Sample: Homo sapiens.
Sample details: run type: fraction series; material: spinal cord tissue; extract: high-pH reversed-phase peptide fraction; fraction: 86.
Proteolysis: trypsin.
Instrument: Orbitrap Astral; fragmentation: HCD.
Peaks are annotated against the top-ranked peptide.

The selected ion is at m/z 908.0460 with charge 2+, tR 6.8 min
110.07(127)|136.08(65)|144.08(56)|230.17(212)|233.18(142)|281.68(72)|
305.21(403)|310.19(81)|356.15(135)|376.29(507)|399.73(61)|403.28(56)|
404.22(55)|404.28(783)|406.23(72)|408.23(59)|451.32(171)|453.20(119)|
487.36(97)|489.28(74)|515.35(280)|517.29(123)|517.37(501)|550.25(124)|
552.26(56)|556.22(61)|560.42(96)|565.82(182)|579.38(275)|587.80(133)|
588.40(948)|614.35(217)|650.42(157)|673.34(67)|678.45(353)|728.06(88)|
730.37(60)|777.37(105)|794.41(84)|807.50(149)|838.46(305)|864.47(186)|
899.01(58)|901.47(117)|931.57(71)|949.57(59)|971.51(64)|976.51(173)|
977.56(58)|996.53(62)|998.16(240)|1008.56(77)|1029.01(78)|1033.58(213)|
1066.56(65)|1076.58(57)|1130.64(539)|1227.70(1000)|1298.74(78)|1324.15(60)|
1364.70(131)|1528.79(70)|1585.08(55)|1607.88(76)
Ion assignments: 305.21 cleaved tag; 356.15 int PEE; 376.29 a1; 404.28 b1; 451.32 y1; 453.20 int PPEE; 517.29 y6²⁺; 517.37 b2; 550.25 int PPPEE; 560.42 a3; 565.82 y7²⁺; 579.38 y2; 588.40 b3; 614.35 y8²⁺; 678.45 y3; 807.50 y4; 1033.58 y6; 1130.64 y7; 1227.70 y8; 1298.74 y9
Candidates:
1. (tmtpro)-VLAPPPEEVQK(tmtpro) (prob. 99%)
Mods: a TMTpro tag on the N-terminus and a TMTpro tag on K11 | Error: -1.3 ppm | Intensity explained: 61% | Cleavages seen: 9 of 10 | Protein match: Nuclear receptor-binding protein 2 (NRBP2, Q9NSY0) | Location: 396-406 | Taxon: Homo sapiens | Residues the ladder does not order: P6-E7